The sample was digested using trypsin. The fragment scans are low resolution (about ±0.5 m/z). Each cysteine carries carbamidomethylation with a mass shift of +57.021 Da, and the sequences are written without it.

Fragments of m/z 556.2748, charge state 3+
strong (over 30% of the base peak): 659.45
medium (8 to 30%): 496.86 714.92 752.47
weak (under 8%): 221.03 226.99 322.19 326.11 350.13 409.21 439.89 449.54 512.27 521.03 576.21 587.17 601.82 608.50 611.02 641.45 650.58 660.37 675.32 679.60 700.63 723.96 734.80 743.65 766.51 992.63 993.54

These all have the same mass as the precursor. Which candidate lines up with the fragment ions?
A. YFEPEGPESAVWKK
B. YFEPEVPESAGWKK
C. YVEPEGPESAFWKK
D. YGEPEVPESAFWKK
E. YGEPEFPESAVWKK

D
Count of matched b and y ions: 2 for A, 2 for B, 7 for C, 13 for D and 7 for E.

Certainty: 0.99
Peak annotations: 221.03 -> b2 | 350.13 -> b3 | 496.86 -> y8^2+ | 650.58 -> y11-H2O^2+ | 659.45 -> y11^2+ | 675.32 -> b6 | 714.92 -> y12-H2O^2+ | 723.96 -> y12^2+ | 992.63 -> y8 | 993.54 -> y8 iso1